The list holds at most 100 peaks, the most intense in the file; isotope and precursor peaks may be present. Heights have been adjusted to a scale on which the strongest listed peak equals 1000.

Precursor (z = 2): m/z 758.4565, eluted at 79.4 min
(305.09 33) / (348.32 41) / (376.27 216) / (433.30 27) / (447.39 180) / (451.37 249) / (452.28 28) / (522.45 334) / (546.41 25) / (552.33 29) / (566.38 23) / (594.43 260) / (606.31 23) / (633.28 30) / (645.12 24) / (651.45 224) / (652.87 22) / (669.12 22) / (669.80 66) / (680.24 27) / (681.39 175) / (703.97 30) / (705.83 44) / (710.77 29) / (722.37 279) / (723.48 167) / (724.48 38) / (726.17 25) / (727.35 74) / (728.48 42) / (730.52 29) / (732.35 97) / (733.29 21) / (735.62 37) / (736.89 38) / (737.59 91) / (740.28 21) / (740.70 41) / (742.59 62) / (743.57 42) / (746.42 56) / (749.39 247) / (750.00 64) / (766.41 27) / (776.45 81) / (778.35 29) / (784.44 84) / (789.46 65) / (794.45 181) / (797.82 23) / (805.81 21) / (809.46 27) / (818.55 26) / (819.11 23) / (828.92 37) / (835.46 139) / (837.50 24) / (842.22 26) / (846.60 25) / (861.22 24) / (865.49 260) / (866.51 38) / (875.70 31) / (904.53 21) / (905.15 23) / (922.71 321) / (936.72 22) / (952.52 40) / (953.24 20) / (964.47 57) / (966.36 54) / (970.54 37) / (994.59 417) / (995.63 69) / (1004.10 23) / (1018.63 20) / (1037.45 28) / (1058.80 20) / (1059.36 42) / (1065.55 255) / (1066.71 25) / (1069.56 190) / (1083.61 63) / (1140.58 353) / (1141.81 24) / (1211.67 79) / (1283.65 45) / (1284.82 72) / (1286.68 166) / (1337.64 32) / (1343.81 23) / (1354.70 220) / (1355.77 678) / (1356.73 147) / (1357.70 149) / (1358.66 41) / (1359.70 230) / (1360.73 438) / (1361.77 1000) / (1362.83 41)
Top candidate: (+304.21)-QLQDYLK(+304.21) 0.80
Measured neutral mass: 1514.898 Da
Labelled peaks:
1065.55	b6
451.37	y1
749.39	precursor-H2O(2+)
727.35	y3
789.46	b4
1083.61	y6
728.48	y3 13C
970.54	y5
452.28	y1 13C

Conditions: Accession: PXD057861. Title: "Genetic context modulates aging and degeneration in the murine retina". The sample originates from Mus musculus. Experimental condition: material: retina; mixed conditions: nine mouse strains at 4, 12 and 18 months, both sexes, plus pooled carrier channel. Digest: trypsin. Instrument: Orbitrap Eclipse, CID. MS2 resolution: low (0.5 m/z tolerance).